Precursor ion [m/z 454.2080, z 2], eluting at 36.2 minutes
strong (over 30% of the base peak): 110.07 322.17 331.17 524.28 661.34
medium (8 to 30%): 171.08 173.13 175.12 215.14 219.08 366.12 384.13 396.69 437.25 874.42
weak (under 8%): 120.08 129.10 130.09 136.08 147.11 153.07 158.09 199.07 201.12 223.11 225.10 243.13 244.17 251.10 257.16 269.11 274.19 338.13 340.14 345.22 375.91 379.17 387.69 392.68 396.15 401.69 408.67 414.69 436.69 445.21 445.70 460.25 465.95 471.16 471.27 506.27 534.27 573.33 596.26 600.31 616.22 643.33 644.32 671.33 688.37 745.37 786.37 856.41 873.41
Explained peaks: 110.07 is imm(H) | 136.08 is imm(Y) | 158.09 is y1-NH3 | 175.12 is y1 | 219.08 is a2 | 223.11 is int SY-CO | 225.10 is int HS | 251.10 is int SY | 257.16 is y2-NH3 | 269.11 is int MH | 274.19 is y2 | 322.17 is y5-H2O 2+ | 331.17 is y5 2+ | 366.12 is b3-H2O | 384.13 is b3 | 387.69 is y6-H2O 2+ | 396.69 is y6 2+ | 437.25 is y3 | 445.21 is precursor-H2O 2+ | 445.70 is precursor-NH3 2+ | 471.16 is b4 | 506.27 is y4-H2O | 524.28 is y4 | 616.22 is b5-H2O | 643.33 is y5-H2O | 661.34 is y5
Interpretation: DMHSYVR, near certain, 99%
Modified residues: none | Elemental formula: C38H58N12O12S | Calculated mass: 906.4018 Da | Mass error: -0.4 ppm | Backbone bonds with an ion: 6 of 6 | Protein: Tribbles homolog 1 (TRIB1, Q96RU8) | Residues: 166-172 | Precursor neutral mass: 906.401 Da | Order taken from the database: none

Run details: The sample was taken from Homo sapiens. Ions fragmented via HCD.